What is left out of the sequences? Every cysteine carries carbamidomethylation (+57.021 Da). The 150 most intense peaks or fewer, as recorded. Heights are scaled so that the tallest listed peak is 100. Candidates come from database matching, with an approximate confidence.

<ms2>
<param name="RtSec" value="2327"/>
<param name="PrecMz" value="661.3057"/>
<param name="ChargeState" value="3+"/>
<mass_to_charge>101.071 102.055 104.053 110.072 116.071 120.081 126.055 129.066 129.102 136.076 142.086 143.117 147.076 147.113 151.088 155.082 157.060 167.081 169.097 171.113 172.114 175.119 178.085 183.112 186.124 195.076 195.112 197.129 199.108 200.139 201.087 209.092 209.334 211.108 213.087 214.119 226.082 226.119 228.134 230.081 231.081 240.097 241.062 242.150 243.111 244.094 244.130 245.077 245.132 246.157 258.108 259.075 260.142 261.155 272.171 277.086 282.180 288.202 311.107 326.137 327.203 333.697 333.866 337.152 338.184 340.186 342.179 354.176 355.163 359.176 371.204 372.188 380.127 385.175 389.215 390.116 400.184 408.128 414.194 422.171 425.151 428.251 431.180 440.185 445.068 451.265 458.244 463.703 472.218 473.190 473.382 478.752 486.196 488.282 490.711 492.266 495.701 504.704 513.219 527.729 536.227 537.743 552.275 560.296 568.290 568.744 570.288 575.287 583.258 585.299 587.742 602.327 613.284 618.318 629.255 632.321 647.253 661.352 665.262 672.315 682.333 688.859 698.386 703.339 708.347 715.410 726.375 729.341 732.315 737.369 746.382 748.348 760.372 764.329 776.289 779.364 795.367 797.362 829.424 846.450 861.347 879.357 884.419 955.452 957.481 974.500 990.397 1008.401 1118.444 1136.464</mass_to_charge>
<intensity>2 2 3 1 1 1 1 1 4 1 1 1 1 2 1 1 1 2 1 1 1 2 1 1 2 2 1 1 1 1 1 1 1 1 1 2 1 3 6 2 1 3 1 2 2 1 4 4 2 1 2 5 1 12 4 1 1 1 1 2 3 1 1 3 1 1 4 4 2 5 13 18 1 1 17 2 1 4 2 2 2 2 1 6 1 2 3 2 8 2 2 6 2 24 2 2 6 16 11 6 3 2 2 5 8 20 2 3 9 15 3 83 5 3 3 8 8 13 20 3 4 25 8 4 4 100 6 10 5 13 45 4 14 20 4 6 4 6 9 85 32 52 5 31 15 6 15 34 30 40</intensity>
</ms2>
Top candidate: (+42.01)-M(+15.99)SMKEVDEQMLNVQNK
How sure: moderate
Next best: (+42.01)-MSM(+15.99)KEVDEQMLNVQNK - very weak
The fragments leave the site open.
Assigned peaks (best match):
101.071 imm(Q)
102.055 imm(E)
104.053 imm(M)
129.102 y1-H2O
147.113 y1
186.124 int. NV-CO
195.112 y3²⁺
200.139 int. LN-CO
213.087 b2-CH4SO
214.119 int. NV
228.134 int. LN
240.097 int. EQ-H2O
243.111 int. QN
244.130 y2-NH3
245.077 int. DE
245.132 int. ML
258.108 int. EQ
259.075 b2-H2O
260.142 int. MK
261.155 y2
277.086 b2
327.203 int. LNV
342.179 int. NVQ
359.176 int. MLN
371.204 y3-H2O
372.188 y3-NH3
380.127 a3
389.215 y3
390.116 b3-H2O
408.128 b3
431.180 b7-H2O²⁺
440.185 b7²⁺
458.244 int. MLNV
473.190 int. EVDE
488.282 y4
495.701 b8-H2O²⁺
504.704 b8²⁺
536.227 b4
552.275 y9²⁺
568.744 b9²⁺
585.299 y5-NH3
602.327 y5
647.253 b5-H2O
665.262 b5
698.386 y6-NH3
715.410 y6
764.329 b6
797.362 b13²⁺
829.424 y7-NH3
846.450 y7
861.347 b7-H2O
879.357 b7
957.481 y8-NH3
974.500 y8
990.397 b8-H2O
1008.401 b8
1118.444 b9-H2O
1136.464 b9

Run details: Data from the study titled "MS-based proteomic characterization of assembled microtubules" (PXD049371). This one is from Bos taurus. Sample conditions: material: purified brain tubulin; treatment: none (purified tubulin). Digestion enzyme: trypsin. Run on Q Exactive HF.